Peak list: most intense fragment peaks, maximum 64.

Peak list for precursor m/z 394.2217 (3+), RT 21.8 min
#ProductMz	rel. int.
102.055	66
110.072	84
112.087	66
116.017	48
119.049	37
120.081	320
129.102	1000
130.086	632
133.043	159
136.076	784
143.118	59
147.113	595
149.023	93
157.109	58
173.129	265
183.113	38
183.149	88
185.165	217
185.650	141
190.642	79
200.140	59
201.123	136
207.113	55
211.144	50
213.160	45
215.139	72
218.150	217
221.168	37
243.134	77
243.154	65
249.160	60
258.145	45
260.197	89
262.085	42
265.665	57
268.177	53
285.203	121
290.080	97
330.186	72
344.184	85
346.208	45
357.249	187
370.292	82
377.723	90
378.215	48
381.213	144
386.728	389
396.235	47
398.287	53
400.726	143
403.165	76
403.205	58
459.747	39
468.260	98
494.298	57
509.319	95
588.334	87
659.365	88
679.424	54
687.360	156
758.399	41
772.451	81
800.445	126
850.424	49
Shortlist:
- RKIC[Carbamidomethyl]ELYAK [65%]
- RKLC[Carbamidomethyl]ELYAK [35%]
The I/L forms fit the peaks equally well.
Measured neutral mass: 1179.643 Da
Explained peaks, taking the likeliest candidate: 147.113 = y1 | 218.150 = y2 | 381.213 = y3 | 494.298 = y4 | 285.203 = b2 | 398.287 = b3 | 687.360 = b5 | 344.184 = b5 2+ | 800.445 = b6 | 400.726 = b6 2+ | 129.102 = y1-H2O | 130.086 = y1-NH3 | 200.140 = y2-H2O | 201.123 = y2-NH3 | 268.177 = b2-NH3 | 190.642 = b3-H2O 2+ | 370.292 = a3 | 659.365 = a5 | 772.451 = a6 | 403.165 = internal IC[Carbamidomethyl]E | 102.055 = E immonium | 112.087 = R-NH3 immonium | 133.043 = C(cam) immonium | 136.076 = Y immonium

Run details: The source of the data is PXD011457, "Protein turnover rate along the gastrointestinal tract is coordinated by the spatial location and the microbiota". Derived from Mus musculus. Experimental condition: fraction: SAX fraction pH 11. Proteolytic enzyme: trypsin. Frag. method: HCD.